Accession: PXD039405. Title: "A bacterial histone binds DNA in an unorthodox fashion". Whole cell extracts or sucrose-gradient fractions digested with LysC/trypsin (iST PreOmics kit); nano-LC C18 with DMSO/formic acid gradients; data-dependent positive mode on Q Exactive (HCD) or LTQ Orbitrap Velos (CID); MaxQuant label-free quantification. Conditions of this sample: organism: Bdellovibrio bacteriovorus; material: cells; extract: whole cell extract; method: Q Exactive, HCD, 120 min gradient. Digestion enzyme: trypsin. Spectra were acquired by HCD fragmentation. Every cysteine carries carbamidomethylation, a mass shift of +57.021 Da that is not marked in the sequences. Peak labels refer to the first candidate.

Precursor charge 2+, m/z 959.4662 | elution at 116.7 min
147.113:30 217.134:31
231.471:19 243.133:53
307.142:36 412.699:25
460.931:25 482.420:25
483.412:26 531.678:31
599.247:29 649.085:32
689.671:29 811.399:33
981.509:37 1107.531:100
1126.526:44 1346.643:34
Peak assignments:
147.11	y1 +K
307.14	y2 +C
599.25	y4 +EY
811.40	y6 +LV
981.51	y8 +AV
243.13	b2 +LE
1107.53	b10
ID: LELDEEAHAVLVEYCK, probability 0.90
Modified residues: only the fixed ones
Elemental formula: C84H132N20O29S
Calculated mass: 1916.9190 Da
Precursor mass error: -0.6 ppm
Intensity explained: 50%
Backbone bonds with an ion: 6 of 15
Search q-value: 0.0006
Protein match: Putative N-acetylneuraminic acid synthetase (neuB, Q6MMF1)
Position in protein: 72-87
Protein's organism: Bdellovibrio bacteriovorus
Measured neutral mass: 1916.918 Da
Residues the ladder does not order: L1-E2, L3-H8, A9-V10, L11-V12, E13-Y14